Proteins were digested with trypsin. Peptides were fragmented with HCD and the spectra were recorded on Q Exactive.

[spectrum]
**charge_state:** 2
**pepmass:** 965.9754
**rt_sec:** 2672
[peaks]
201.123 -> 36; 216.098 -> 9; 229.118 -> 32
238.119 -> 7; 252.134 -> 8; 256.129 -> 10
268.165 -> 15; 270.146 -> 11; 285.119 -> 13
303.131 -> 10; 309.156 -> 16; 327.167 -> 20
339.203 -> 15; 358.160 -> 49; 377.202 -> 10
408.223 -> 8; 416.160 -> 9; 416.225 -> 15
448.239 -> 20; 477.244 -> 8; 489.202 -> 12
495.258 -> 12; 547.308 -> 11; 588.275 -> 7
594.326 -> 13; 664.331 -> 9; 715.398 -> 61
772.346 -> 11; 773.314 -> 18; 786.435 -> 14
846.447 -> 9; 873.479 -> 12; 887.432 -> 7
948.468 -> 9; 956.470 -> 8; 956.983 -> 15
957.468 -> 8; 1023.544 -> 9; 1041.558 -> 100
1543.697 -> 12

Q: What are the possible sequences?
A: DLEMSNTVPASAPAVATEK 0.99

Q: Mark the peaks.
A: {"377.202": "y3", "448.239": "y4", "547.308": "y5", "715.398": "y7", "786.435": "y8", "1041.558": "y11", "229.118": "b2", "358.160": "b3", "489.202": "b4", "1023.544": "y11-H2O", "773.314": "b7-H2O", "201.123": "a2", "957.468": "p-NH3 2+", "216.098": "NT internal", "238.119": "PAS-H2O internal", "256.129": "PAS internal", "268.165": "VPA internal", "285.119": "SNT-H2O internal", "303.131": "SNT internal", "327.167": "PASA internal", "339.203": "APAV internal", "495.258": "PASAPA internal"}

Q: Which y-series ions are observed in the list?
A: y3, y4, y5, y7, y8 and y11.